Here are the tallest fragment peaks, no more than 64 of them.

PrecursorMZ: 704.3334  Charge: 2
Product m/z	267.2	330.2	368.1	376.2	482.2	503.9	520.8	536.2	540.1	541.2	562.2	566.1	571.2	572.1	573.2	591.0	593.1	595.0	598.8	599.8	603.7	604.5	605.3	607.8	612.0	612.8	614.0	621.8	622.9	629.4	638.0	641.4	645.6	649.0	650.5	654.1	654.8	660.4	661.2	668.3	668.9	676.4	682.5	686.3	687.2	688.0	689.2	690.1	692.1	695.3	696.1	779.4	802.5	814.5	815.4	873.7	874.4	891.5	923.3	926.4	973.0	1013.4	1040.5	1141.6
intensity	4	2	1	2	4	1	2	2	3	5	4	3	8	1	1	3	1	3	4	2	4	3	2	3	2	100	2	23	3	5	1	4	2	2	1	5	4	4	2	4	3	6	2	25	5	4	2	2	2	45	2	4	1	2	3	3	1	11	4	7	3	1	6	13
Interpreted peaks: y2+ = 267.2; y4+ = 482.2; y5+ = 629.4; y7+ = 815.4; b5+ = 779.4; b7+ = 1040.5; b8+ = 1141.6; p-H2O++ = 695.3
Proposed peptides:
1. [TMT6plex]-FSEDAFNTTF | 0.99
Mods: a TMT 6/10/11-plex tag on the N-terminus; Calculated monoisotopic mass: 1406.6557 Da; Precursor mass error: -2.5 ppm; Matched intensity: 21%; Bonds covered: 5 of 9; Organism: Rattus norvegicus; Measured neutral mass: 1406.652 Da; Cleavage: one end was not made by the enzyme; Stretches of unproven order: F1-E3, D4-A5, T9-F10

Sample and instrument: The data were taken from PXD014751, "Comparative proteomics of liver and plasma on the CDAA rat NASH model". Sample source (organism): Rattus norvegicus. Conditions of this sample: strain: Han Wistar (RjHan:WI); time: 12 weeks on diet; diet: CDAA and CSAA animals mixed in one TMT plex. Protease: trypsin. The fragmentation method was CID, and the measurements were made on Orbitrap Fusion Lumos. Fragment tolerance: 0.5 m/z.